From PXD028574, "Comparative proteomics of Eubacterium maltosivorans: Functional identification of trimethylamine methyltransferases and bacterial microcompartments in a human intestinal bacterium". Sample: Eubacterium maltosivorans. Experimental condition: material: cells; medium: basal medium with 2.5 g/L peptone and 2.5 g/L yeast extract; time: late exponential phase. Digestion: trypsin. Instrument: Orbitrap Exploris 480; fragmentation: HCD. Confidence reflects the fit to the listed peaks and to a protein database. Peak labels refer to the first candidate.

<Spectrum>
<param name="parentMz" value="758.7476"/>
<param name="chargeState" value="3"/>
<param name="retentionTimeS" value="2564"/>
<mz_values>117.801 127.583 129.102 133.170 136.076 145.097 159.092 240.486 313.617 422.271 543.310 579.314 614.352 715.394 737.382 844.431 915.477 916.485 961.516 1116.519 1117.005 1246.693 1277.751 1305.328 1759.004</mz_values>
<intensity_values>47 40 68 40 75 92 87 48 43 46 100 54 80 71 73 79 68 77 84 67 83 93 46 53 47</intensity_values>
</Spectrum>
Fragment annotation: y5+ 543.31, y6+ 614.35, y7+ 715.39, y8+ 844.43, y9+ 915.48, b8+ 961.52, b11+ 1246.69, y1-H2O+ 129.10, b10-H2O++ 579.31, Y immonium 136.08, y9+ isotope 916.49
Suggested sequence: IRETIANYLTAIAETAPEAVK
Estimated confidence: 0.90
Monoisotopic mass: 2273.2267 Da; Mass error: -2.5 ppm; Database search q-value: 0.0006; From protein: Pyruvate:ferredoxin oxidoreductase (nifJ, A0A4P9C5U9); Protein positions: 887-907; Organism: Eubacterium maltosivorans; Stretches of unproven order: I1-Y8, L9-A11, P17-K21